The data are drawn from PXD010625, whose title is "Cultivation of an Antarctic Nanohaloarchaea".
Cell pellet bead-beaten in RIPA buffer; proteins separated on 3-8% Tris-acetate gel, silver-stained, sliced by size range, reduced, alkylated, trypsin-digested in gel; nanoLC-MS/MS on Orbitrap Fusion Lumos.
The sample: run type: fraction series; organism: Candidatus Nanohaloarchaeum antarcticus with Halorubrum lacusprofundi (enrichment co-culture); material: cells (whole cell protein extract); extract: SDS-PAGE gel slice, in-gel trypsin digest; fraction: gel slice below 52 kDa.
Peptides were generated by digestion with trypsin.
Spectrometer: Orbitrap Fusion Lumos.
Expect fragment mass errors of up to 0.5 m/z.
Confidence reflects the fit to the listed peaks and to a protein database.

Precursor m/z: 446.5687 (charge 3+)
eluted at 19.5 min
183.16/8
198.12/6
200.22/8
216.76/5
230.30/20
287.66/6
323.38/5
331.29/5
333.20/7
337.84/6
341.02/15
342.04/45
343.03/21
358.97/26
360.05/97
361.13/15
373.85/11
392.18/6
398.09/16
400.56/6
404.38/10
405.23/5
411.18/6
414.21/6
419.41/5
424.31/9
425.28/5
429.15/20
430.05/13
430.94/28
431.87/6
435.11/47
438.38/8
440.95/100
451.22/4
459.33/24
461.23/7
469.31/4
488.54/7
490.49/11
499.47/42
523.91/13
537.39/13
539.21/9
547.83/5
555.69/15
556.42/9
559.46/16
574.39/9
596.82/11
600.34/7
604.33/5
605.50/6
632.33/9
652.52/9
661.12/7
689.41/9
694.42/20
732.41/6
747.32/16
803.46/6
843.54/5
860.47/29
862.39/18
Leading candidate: QVIHGNDDVGRK
Chance of being right: 99%
Theoretical neutral mass: 1336.6848 Da
Matched intensity: 51%
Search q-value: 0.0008
Observed mass: 1336.684 Da
Stretches of unproven order: G10-K12
Identified fragments: 200.22: a2, 341.02: b3, 342.04: y3-H2O, 360.05: y3, 361.13: y3 M+1, 373.85: b7-H2O++, 398.09: b11+++ or y11-H2O+++, 430.94: y8++, 440.95: p-H2O+++, 459.33: y4, 461.23: b4-NH3, 499.47: y9++, 555.69: y10++, 574.39: y5, 605.50: y11++, 689.41: y6, 803.46: y7, 860.47: y8